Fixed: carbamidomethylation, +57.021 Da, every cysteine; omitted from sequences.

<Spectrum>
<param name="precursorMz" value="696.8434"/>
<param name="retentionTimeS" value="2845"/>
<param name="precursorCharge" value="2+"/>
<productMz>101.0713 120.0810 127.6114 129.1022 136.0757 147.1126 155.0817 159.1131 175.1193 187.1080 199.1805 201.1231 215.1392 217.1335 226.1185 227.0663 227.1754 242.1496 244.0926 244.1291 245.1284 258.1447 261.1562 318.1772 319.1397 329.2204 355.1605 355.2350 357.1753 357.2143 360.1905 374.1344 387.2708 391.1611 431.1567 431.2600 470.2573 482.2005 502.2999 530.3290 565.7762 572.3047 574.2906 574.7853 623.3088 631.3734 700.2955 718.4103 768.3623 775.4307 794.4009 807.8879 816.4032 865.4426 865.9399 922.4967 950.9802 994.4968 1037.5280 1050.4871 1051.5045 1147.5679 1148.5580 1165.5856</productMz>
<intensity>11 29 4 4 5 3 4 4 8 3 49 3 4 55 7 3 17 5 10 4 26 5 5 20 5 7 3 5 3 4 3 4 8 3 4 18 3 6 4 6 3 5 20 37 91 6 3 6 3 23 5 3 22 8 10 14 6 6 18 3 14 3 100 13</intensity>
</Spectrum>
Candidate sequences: {"FPPGEAYEDVIR": "very strong"}
Theoretical neutral mass: 1391.6721 Da
Share of listed intensity explained: 50%
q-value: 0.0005
Neutral mass: 1391.672 Da
What each peak is:
| m/z | ion |
|---|---|
| 175.1193 | y_1 |
| 387.2708 | y_3 |
| 502.2999 | y_4 |
| 794.4009 | y_6 |
| 865.4426 | y_7 |
| 1051.5045 | y_9 |
| 1148.5580 | y_10 |
| 574.7853 | y_10^2 |
| 623.3088 | y_11^2 |
| 245.1284 | b_2 |
| 565.7762 | y_10-H2O^2 |
| 217.1335 | a_2 |
| 155.0817 | PG internal |
| 355.1605 | PGEA internal |
| 120.0810 | F immonium |
| 136.0757 | Y immonium |

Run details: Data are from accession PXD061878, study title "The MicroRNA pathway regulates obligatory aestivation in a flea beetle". The sample analysed here came from Psylliodes chrysocephalus. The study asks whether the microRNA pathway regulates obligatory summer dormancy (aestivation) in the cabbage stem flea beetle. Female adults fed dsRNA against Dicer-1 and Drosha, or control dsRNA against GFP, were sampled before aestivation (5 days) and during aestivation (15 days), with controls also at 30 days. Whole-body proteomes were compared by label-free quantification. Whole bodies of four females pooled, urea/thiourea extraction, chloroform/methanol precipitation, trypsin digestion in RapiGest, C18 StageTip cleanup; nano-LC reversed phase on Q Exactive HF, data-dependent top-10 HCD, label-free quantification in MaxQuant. Sample details: material: whole body, adult females (pool of 4). Digestion of the proteins employed trypsin. Fragmented using HCD.